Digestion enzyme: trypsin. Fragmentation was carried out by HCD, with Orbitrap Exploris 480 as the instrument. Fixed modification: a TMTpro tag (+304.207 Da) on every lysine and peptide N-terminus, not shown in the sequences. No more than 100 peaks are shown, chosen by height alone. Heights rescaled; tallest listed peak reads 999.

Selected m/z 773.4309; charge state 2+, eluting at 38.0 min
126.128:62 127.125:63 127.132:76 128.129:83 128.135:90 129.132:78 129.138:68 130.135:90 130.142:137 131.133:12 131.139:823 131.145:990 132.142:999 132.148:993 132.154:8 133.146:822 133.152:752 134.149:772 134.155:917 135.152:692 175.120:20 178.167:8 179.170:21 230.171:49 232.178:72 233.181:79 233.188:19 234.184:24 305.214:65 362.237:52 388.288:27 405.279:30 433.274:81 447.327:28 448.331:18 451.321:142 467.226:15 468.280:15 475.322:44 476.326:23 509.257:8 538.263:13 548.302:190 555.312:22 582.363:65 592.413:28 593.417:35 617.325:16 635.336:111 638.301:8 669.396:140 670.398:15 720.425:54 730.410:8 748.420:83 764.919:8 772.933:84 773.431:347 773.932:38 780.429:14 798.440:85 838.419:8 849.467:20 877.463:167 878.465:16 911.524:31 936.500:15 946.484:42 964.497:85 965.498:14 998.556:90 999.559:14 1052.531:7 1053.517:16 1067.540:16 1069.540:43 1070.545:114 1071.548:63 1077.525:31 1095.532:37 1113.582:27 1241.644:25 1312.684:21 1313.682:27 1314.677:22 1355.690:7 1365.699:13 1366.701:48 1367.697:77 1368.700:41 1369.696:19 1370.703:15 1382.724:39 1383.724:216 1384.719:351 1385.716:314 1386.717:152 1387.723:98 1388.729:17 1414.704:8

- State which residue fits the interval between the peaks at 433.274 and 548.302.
  The observed gap, 115.028, agrees with the residue mass of aspartate (D), 115.027.

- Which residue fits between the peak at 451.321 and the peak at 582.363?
  Observed 131.042, residue mass 131.040, matched to methionine (M).

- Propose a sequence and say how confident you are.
  QDSLESMK
ID confidence: 0.99
Next best: none in contention

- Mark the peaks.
  m/z 126.128: reporter ion
m/z 127.125: reporter ion
m/z 127.132: reporter ion
m/z 128.129: reporter ion
m/z 128.135: reporter ion
m/z 129.132: reporter ion
m/z 129.138: reporter ion
m/z 130.135: reporter ion
m/z 130.142: reporter ion
m/z 131.133: reporter ion
m/z 131.139: reporter ion
m/z 131.145: reporter ion
m/z 132.142: reporter ion
m/z 132.148: reporter ion
m/z 132.154: reporter ion
m/z 133.146: reporter ion
m/z 133.152: reporter ion
m/z 134.149: reporter ion
m/z 134.155: reporter ion
m/z 135.152: reporter ion
m/z 305.214: whole tag
m/z 405.279: a1+
m/z 433.274: b1+
m/z 451.321: y1+
m/z 548.302: b2+
m/z 582.363: y2+
m/z 617.325: b3-H2O+
m/z 635.336: b3+
m/z 669.396: y3+
m/z 670.398: y3+ isotope
m/z 720.425: a4+
m/z 730.410: b4-H2O+
m/z 748.420: b4+
m/z 764.919: precursor-NH3++
m/z 773.431: precursor++
m/z 773.932: precursor++ isotope
m/z 780.429: y4-H2O+
m/z 798.440: y4+
m/z 849.467: a5+
m/z 877.463: b5+
m/z 878.465: b5+ isotope
m/z 911.524: y5+
m/z 936.500: a6+
m/z 946.484: b6-H2O+
m/z 964.497: b6+
m/z 965.498: b6+ isotope
m/z 998.556: y6+
m/z 999.559: y6+ isotope
m/z 1067.540: a7+
m/z 1077.525: b7-H2O+
m/z 1095.532: b7+
m/z 1113.582: y7+

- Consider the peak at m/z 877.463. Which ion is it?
  m/z 877.463 is b5+: the first 5 residues (QDSLE), charge 1+.

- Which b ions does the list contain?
  b1, b2, b3, b4, b5, b6 and b7.

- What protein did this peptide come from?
  Desmoplakin (Dsp, E9Q557), residues 921 to 928.

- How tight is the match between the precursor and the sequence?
  Computed m/z 773.4255, giving +6.9 ppm error.